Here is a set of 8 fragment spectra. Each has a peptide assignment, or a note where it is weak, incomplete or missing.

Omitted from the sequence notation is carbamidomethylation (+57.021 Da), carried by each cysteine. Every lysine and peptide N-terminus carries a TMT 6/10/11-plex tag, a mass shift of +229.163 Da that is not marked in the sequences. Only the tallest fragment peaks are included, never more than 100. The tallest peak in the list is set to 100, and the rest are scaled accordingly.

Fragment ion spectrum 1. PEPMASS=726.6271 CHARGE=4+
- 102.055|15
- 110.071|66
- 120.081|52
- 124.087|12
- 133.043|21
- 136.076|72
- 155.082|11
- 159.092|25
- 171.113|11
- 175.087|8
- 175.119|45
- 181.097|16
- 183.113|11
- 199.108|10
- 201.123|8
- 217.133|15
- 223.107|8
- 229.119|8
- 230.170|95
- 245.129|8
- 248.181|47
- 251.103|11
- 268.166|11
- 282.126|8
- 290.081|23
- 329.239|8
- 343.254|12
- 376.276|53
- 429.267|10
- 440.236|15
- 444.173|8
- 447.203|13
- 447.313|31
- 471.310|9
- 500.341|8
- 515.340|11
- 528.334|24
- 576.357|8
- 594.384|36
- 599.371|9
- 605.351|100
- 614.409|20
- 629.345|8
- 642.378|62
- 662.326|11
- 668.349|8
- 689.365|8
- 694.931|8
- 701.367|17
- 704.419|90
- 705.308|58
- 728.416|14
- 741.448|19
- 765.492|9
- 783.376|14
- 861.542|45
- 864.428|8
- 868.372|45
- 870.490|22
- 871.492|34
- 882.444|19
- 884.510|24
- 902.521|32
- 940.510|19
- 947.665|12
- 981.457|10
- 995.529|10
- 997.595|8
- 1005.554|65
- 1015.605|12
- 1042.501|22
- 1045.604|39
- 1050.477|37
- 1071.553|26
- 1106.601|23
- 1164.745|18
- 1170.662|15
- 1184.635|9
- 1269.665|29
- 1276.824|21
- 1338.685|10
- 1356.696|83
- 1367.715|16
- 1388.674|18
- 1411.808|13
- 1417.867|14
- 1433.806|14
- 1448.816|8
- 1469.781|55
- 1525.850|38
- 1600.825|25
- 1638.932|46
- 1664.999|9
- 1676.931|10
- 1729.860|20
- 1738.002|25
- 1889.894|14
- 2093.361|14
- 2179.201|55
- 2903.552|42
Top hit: unassigned

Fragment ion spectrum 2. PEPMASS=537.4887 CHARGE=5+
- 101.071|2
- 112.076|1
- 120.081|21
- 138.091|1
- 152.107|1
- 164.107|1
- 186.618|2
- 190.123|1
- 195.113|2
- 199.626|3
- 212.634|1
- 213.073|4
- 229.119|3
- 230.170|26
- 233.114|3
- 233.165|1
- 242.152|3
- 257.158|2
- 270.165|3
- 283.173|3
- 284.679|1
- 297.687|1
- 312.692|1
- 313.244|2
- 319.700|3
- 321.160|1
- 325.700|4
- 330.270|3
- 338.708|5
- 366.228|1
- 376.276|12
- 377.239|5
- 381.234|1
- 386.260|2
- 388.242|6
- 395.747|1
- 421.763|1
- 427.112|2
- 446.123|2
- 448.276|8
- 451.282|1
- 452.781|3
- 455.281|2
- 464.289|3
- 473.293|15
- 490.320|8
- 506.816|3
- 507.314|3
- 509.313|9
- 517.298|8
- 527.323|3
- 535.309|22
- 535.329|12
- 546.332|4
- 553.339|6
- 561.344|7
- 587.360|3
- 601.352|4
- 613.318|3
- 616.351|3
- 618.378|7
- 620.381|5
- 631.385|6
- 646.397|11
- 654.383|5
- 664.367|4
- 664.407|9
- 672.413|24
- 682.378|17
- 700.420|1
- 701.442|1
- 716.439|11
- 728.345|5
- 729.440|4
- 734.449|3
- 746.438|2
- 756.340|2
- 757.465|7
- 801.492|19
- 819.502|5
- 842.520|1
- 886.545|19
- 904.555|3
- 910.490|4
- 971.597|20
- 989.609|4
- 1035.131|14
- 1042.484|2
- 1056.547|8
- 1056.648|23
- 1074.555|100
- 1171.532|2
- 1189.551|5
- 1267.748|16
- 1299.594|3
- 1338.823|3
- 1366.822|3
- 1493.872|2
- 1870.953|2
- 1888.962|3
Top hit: no confident match

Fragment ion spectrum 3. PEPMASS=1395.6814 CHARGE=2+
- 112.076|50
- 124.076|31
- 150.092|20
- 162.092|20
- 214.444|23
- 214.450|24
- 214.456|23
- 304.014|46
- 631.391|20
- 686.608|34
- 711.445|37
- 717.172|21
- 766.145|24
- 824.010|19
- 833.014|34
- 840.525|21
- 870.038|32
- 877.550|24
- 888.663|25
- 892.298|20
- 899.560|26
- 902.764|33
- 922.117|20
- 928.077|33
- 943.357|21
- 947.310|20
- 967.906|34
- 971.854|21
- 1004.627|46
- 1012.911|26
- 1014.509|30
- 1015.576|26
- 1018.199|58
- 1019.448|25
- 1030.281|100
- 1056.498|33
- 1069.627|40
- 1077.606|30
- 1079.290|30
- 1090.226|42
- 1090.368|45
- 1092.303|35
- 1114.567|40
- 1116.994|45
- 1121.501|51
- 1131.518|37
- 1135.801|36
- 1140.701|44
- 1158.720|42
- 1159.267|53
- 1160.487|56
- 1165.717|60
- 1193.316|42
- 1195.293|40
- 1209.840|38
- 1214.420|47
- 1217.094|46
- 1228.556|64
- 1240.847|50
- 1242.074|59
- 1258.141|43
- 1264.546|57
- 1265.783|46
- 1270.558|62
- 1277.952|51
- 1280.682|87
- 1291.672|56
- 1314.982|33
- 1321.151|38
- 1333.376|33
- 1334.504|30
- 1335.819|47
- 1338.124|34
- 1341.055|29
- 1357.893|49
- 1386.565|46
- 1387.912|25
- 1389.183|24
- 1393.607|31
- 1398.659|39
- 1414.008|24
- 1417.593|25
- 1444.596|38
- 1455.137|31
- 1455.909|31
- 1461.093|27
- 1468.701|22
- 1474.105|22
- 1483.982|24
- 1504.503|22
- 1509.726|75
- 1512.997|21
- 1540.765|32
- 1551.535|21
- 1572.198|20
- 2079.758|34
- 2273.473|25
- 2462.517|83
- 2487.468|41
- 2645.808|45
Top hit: not identified

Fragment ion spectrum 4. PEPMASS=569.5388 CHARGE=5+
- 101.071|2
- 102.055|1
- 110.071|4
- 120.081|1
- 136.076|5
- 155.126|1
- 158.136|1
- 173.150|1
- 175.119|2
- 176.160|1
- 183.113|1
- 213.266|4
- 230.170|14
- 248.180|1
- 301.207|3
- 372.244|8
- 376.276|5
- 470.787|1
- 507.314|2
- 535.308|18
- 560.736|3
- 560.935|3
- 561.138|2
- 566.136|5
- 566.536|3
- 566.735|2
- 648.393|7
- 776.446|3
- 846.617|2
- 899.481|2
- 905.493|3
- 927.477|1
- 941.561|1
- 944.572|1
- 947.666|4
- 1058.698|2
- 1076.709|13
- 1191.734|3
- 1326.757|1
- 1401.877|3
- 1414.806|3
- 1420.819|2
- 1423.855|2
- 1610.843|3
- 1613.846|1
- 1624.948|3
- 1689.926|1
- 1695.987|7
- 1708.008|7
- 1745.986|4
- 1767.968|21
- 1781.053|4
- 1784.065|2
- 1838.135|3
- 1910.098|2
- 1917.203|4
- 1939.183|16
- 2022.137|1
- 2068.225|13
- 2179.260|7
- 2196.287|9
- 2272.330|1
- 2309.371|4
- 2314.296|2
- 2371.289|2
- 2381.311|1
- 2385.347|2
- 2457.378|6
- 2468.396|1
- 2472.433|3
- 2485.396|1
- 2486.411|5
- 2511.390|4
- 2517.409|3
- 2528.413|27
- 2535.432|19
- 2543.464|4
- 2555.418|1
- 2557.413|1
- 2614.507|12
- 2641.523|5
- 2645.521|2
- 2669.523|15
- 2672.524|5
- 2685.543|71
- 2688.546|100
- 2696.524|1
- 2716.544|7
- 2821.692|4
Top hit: no peptide assigned

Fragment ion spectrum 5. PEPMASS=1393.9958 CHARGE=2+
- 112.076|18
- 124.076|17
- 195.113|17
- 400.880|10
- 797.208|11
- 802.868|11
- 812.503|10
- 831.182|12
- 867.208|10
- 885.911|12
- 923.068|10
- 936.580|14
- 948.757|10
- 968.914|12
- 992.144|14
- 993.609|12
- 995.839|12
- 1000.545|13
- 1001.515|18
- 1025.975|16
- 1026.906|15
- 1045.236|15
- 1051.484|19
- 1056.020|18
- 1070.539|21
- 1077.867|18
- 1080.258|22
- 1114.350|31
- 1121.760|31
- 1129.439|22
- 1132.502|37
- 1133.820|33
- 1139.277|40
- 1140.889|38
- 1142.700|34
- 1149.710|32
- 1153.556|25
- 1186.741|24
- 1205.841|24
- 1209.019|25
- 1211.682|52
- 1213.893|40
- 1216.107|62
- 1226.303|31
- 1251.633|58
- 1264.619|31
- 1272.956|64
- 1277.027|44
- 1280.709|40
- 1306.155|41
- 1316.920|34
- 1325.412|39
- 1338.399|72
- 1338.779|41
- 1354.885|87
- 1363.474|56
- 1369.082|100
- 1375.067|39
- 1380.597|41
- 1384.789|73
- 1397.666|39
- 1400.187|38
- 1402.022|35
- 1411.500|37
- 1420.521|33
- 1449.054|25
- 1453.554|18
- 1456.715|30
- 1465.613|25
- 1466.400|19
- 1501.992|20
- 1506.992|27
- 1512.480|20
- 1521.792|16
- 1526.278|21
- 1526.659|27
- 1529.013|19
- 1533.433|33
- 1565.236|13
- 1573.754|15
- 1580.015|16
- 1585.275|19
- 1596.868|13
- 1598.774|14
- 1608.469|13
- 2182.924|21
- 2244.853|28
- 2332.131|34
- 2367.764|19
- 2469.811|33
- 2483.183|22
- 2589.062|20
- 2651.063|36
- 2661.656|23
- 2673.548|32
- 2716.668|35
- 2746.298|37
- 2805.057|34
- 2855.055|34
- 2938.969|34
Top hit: none found

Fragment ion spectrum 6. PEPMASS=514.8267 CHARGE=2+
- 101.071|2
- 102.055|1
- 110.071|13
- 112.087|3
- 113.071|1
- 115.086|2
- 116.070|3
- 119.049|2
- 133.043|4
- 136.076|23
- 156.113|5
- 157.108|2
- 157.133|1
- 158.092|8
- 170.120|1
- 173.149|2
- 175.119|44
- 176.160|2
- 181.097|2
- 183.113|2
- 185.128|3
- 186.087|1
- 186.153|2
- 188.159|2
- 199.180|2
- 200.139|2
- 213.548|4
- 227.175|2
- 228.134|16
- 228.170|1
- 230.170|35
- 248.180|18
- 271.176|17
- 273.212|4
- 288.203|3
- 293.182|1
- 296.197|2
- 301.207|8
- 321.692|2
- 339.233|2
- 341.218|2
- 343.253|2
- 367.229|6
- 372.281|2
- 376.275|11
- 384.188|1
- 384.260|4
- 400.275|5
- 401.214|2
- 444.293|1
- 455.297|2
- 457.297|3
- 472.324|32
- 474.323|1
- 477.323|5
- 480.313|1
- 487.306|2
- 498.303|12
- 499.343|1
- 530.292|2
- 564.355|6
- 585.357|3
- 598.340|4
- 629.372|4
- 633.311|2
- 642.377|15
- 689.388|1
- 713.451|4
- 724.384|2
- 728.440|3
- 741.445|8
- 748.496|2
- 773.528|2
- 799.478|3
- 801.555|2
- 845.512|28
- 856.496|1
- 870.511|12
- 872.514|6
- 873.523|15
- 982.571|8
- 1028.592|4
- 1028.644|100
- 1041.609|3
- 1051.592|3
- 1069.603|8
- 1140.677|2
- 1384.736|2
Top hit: AVGQGVLR
Estimated confidence: 0.85
Other candidates: anything else (confidence 0.15)
Mods: only the fixed ones
Elemental formula: C42[13C]4H82N13[15N]O12
Taxon: Homo sapiens
Residues whose order the peaks leave open: none
Peak labels: 101.071: immonium Q | 112.087: immonium R-NH3 | 157.108: y1-H2O | 158.092: y1-NH3 | 175.119: y1 | 230.170: whole tag | 271.176: y2-NH3 | 273.212: a1 | 288.203: y2 | 301.207: b1 | 372.281: a2 | 400.275: b2 | 444.293: y4 | 457.297: b3 | 585.357: b4 | 629.372: y6 | 642.377: b5 | 713.451: a6 | 728.440: y7 | 741.445: b6 | 1028.644: p

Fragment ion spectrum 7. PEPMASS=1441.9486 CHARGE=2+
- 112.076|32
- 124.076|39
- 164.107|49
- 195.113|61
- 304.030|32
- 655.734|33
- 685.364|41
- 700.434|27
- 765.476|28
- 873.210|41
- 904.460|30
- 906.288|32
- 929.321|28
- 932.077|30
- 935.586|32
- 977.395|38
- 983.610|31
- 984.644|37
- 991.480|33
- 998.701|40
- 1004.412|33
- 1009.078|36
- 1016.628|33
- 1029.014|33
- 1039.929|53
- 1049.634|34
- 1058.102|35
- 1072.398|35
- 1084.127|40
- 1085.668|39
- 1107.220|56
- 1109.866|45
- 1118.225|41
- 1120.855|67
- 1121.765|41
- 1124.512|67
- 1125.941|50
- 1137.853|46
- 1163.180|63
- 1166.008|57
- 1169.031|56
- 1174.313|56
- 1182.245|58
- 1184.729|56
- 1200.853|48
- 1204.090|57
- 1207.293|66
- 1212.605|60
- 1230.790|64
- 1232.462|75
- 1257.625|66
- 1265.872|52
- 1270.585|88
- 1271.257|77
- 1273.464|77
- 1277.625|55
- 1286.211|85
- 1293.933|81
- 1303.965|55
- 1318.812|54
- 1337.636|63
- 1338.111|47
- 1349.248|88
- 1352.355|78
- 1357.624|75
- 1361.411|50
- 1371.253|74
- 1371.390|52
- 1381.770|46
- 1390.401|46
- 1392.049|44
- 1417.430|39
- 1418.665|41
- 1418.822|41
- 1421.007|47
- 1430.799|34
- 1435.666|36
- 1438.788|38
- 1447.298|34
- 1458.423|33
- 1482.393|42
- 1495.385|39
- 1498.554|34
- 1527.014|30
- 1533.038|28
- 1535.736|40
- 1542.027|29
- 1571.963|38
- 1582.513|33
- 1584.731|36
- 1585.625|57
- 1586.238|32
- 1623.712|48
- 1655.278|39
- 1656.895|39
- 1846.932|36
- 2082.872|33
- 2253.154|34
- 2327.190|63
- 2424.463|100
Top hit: VSQIKKVRLLIDEAILK
Estimated confidence: 0.60
Other candidates: anything else (confidence 0.40)
Peak labels: -

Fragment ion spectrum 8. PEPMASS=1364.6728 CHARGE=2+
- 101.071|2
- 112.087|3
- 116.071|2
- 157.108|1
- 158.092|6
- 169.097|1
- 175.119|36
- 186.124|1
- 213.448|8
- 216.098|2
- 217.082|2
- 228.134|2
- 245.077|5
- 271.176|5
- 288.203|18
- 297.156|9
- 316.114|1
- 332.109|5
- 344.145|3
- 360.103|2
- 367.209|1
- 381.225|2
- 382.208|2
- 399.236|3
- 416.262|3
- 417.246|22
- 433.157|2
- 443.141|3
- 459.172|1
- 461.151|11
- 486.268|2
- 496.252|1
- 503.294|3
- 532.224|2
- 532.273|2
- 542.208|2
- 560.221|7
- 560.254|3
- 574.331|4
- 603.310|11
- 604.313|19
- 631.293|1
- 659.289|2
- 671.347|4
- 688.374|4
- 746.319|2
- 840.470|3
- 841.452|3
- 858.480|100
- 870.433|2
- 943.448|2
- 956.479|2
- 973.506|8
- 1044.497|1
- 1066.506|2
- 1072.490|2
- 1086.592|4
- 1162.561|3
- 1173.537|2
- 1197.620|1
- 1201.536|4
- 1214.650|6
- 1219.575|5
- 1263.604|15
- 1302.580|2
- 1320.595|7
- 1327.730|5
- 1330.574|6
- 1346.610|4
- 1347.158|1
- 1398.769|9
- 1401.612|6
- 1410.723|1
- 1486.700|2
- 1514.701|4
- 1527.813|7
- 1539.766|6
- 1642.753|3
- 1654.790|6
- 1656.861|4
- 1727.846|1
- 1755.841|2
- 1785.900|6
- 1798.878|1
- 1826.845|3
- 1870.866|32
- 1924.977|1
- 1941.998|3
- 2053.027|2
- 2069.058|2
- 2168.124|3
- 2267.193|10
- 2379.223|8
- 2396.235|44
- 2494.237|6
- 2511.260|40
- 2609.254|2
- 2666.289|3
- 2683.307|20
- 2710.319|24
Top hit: no confident match

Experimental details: The origin of the sample is Homo sapiens. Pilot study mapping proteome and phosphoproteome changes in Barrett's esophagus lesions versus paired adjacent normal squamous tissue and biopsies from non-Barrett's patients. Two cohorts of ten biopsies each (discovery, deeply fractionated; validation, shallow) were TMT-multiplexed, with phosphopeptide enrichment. Proteolysis was carried out with trypsin. The mass spectrometer used for acquisition was Q Exactive HF-X. The peak lists were processed by MaxQuant, which moves fragments of known charge to their 1+ m/z.